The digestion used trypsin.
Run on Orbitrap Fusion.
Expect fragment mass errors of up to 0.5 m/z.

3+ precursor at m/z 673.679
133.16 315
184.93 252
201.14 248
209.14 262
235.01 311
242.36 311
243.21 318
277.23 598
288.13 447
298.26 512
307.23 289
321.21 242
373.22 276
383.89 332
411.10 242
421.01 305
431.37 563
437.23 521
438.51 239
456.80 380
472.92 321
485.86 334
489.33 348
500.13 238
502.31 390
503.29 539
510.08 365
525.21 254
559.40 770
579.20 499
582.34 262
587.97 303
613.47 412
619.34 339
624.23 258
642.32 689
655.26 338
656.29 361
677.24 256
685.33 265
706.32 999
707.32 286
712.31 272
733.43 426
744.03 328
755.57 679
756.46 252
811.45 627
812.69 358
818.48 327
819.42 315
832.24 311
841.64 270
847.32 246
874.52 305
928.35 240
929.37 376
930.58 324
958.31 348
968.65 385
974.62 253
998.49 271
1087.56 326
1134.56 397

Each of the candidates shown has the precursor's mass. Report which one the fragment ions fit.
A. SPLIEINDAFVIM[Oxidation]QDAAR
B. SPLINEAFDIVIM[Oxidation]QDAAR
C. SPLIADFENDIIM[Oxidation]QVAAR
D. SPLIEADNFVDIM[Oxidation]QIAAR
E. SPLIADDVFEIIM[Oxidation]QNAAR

Answer: E

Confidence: 0.99
Peaks accounted for: y4 (431.37) | y5 +Q (559.40) | y6 +M[Oxidation] (706.32) | b2 +SP (184.93) | b3 +L (298.26) | b4 +I (411.10) | b7 +ADD (712.31) | b8 +V (811.45) | b10 +FE (1087.56) | y6 isotope (707.32)